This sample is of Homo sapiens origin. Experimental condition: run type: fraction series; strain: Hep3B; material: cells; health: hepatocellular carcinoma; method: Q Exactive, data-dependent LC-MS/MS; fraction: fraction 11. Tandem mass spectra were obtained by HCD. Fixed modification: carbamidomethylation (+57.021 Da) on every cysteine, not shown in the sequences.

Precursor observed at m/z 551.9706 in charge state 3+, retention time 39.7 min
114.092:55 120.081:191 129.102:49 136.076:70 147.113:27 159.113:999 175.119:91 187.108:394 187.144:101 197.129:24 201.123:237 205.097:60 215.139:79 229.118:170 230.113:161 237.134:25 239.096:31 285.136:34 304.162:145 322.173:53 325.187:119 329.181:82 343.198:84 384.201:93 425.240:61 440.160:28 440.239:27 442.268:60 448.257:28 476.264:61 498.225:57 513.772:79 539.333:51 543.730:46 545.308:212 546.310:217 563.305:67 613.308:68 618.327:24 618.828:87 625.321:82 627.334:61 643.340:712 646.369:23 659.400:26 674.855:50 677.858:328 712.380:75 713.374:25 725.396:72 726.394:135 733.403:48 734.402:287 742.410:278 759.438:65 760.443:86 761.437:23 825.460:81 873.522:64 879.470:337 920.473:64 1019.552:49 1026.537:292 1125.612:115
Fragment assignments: 175.119 is y1 +R; 304.162 is y2 +E; 643.340 is y5 +PLE; 322.173 is y5++; 742.410 is y6 +V; 879.470 is y7 +H; 440.239 is y7++; 1026.537 is y8 +F; 513.772 is y8++; 1125.612 is y9 +V; 563.305 is y9++; 627.334 is y10++ +Q; 677.858 is y11++ +T; 734.402 is y12++ +I; 187.108 is b2 +SV; 618.327 is y10-H2O++; 618.828 is y10-NH3++; 159.113 is a2; 187.144 is IT-CO internal; 197.129 is VP internal; 215.139 is IT internal; 230.113 is TQ internal; 237.134 is HV internal; 285.136 is FH internal; 325.187 is ITQ-H2O internal; 329.181 is TQV internal; 343.198 is ITQ internal; 384.201 is VFH internal; 442.268 is VITQ internal; 120.081 is immonium F
Proposed sequence: SVITQVFHVPLEER [99%]
Formula: C75H120N20O22
Precursor mass error: +0.8 ppm
Share of listed intensity explained: 69%
Protein match: Vigilin (HDLBP, Q00341)
Order taken from the database: S1-V2, P10-E12